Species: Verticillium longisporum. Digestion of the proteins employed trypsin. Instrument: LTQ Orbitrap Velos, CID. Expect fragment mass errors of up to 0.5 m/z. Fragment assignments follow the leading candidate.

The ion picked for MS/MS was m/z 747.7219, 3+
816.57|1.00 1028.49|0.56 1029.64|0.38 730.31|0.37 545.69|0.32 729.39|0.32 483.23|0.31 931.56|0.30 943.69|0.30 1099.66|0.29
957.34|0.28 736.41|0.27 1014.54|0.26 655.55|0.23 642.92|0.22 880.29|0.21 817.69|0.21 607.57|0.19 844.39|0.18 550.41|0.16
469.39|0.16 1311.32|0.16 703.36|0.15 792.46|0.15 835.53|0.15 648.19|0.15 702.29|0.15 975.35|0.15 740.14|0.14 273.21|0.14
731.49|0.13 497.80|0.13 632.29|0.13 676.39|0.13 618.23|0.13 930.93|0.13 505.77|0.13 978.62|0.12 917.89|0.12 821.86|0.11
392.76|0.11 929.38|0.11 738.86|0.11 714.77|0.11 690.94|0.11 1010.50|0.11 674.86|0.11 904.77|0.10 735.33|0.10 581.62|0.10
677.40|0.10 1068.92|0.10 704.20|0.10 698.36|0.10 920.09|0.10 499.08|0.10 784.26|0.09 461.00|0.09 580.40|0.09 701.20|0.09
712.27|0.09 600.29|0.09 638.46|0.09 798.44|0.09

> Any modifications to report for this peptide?
Yes (oxidation on M7).

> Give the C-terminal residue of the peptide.
R, that is, arginine.

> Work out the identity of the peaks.
816.57 (y8); 1028.49 (b10); 1029.64 (b10 iso1); 483.23 (b5); 931.56 (y9); 1099.66 (y11); 1014.54 (y20++); 642.92 (y13++); 880.29 (y17++); 817.69 (y8 iso1); 607.57 (y12++); 844.39 (b8); 550.41 (y11++); 702.29 (y7-NH3); 273.21 (y5++); 632.29 (y6); 1010.50 (b10-H2O); 798.44 (y8-H2O)

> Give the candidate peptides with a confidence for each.
- NVIGVTM(ox)LLANPADPSSPTTAR - 0.99